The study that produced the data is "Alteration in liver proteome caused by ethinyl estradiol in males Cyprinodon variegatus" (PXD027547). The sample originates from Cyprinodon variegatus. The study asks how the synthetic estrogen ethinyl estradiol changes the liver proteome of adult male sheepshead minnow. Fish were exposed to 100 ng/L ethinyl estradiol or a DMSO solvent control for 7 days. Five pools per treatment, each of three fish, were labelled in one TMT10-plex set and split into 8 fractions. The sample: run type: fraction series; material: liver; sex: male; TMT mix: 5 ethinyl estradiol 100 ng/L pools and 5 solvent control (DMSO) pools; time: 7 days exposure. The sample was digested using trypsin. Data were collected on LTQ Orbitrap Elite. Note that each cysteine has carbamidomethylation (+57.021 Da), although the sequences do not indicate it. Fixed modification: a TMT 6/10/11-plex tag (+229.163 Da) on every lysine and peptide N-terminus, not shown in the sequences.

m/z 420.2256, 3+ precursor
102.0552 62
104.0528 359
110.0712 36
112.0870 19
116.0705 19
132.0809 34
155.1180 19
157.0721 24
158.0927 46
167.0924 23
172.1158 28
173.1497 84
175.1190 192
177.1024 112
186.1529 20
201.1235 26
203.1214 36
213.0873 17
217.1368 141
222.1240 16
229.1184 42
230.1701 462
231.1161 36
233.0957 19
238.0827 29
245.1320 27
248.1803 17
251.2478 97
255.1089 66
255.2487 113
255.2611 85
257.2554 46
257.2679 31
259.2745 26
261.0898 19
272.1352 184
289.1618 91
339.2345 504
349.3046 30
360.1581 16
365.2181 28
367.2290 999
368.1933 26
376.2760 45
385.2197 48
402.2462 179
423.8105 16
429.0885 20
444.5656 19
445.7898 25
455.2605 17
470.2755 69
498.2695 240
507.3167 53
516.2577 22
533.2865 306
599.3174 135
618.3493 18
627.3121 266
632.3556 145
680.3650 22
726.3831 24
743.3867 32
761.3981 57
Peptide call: HMEVMINR [99%]
Mods: only the fixed ones; Chemical formula: C50[13C]4H92N15[15N]O14S2; Monoisotopic mass: 1257.6525 Da; Bond coverage: 7 of 7; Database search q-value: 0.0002; Neutral mass: 1257.655 Da; Order taken from the database: none
Marked peaks: [(102.0552, "immonium E"), (104.0528, "immonium M"), (110.0712, "immonium H"), (112.0870, "immonium R-NH3"), (158.0927, "y1-NH3"), (175.1190, "y1"), (201.1235, "internal EV-CO"), (203.1214, "internal VM-CO"), (217.1368, "internal MI-CO"), (229.1184, "internal EV"), (230.1701, "intact tag"), (231.1161, "internal VM"), (233.0957, "internal ME-CO"), (245.1320, "internal MI"), (261.0898, "internal ME"), (272.1352, "y2-NH3"), (289.1618, "y2"), (339.2345, "a1"), (360.1581, "internal MEV"), (367.2290, "b1"), (385.2197, "y3-NH3"), (402.2462, "y3"), (470.2755, "a2"), (498.2695, "b2"), (516.2577, "y4-NH3"), (533.2865, "y4"), (599.3174, "a3"), (627.3121, "b3"), (632.3556, "y5"), (726.3831, "b4"), (743.3867, "y6-H2O"), (761.3981, "y6")]